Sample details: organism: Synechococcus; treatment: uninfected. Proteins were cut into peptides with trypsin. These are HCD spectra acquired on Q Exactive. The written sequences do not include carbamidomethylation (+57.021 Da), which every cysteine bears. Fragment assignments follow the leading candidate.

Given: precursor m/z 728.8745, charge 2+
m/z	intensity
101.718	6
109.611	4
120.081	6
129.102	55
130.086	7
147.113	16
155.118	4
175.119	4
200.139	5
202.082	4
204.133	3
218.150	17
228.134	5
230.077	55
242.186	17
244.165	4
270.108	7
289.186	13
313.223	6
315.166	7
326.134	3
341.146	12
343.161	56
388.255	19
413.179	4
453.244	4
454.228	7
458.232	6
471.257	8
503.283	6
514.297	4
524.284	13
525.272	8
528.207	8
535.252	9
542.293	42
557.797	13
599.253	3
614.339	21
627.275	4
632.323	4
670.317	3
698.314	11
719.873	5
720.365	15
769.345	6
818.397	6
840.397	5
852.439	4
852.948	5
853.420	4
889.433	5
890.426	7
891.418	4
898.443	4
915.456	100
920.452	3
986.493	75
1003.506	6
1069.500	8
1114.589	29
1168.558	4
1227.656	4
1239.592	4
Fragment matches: y1 (147.113), y2 (218.150), y3 (289.186), y4 (388.255), y5 (503.283), y6 (632.323), y7 (818.397), y8 (915.456), y8^2 (458.232), y9 (986.493), y10 (1114.589), y10^2 (557.797), y11^2 (614.339), b2 (230.077), b3 (343.161), b4 (471.257), b5 (542.293), b9 (1069.500), b9^2 (535.252), b10 (1168.558), b11 (1239.592), y1-H2O (129.102), y1-NH3 (130.086), y2-H2O (200.139), b3-NH3 (326.134), b4-H2O (453.244), b4-NH3 (454.228), b5-H2O (524.284), b5-NH3 (525.272), a2 (202.082), a3 (315.166), a5 (514.297), parent-H2O^2 (719.873), parent-NH3^2 (720.365), int. LK (242.186), int. LKA (313.223), int. PWE (413.179), int. PWED (528.207), int. PWEDV (627.275), int. PWEDVA (698.314)
Suggested sequence: NDLKAPWEDVAAK
P(correct): 99%
Other contenders: n/a
Calculated monoisotopic mass: 1455.7358 Da | Error: -0.9 ppm | Intensity explained: 85% | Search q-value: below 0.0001 | Neutral mass: 1455.734 Da